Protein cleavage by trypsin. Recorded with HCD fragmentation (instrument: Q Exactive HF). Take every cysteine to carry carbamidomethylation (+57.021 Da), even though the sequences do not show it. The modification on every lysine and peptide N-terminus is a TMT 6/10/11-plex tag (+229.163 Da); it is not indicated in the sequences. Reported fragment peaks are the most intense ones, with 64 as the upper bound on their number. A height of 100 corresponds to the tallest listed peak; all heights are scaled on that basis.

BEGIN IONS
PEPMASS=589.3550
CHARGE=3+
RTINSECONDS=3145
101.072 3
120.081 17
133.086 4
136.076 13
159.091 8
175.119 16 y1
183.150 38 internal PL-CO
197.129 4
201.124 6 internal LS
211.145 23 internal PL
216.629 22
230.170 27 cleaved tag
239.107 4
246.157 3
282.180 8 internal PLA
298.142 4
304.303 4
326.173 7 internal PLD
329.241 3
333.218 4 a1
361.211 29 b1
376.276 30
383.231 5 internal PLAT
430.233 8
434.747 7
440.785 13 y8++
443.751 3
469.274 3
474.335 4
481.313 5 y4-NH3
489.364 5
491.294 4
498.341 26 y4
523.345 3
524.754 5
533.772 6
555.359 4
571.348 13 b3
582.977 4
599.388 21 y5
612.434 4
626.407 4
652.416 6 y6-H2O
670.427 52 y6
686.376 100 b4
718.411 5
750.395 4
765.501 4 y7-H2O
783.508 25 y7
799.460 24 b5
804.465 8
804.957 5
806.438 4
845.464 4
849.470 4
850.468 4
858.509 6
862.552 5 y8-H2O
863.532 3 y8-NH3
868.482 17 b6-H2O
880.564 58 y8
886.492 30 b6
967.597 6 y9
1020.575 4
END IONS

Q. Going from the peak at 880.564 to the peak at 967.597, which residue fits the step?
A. The residue matching the gap of 87.033 is serine (S), residue mass 87.032.

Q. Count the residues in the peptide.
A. The peptide has 14 residues.

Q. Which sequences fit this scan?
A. MPLDLSPLATPIIR [very high, 99%]